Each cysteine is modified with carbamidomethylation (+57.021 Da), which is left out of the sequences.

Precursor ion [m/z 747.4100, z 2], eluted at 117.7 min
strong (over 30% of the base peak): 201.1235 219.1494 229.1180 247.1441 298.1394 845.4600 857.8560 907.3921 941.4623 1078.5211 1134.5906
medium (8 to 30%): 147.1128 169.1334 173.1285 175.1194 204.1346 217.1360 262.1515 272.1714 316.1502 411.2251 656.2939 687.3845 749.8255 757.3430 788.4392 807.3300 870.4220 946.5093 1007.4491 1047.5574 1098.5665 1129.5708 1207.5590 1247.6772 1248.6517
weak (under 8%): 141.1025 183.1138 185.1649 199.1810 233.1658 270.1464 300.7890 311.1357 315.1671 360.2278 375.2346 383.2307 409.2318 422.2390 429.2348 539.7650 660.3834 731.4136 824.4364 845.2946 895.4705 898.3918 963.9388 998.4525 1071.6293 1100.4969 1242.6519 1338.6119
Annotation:
- 247.14: b2
- 1134.59: y11
- 219.15: a2
- 845.46: y8
- 946.51: y9
- 1047.56: y10
- 1247.68: y12
- 175.12: y1
- 788.44: y7
- 262.15: y2
- 660.38: y5
- 375.23: y3
- 360.23: b3
- 731.41: y6
Assignment: VFLSTTGGAWVISR 0.99
Mods: none; Elemental formula: C69H108N18O19; Error: +1.1 ppm; Share of listed intensity explained: 30%; Backbone bonds with an ion: 11 of 13; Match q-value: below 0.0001; Protein match: Flavin-containing monooxygenase 1 (Fmo1, P36365); Protein positions: 210-223; Species: Rattus norvegicus; Precursor neutral mass: 1492.805 Da; Residues the ladder does not order: V1-F2, W10-V11
Another precursor seems to contribute: DLSLVTDCMEHALTSCHPR (3+, m/z 748.01): b2 229.12, y2 272.17, b3 316.15, y3 409.23, b4 429.23, y5 656.29, y6 757.34, y7 870.42, y8 941.46, y9 1078.52, y10 1207.56, y11 1338.61

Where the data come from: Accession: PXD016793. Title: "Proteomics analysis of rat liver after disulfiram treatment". Organism of origin: Rattus norvegicus. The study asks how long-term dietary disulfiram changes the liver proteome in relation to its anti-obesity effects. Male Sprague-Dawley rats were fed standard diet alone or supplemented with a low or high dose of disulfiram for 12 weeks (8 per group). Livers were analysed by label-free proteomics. Experimental condition: strain: Sprague-Dawley; material: liver; treatment: none (standard diet alone); dose: 0 mg/kg body weight; medium: standard diet; time: 12 weeks. Cleavage enzyme: trypsin. Peptides were fragmented with HCD and the spectra were recorded on Q Exactive.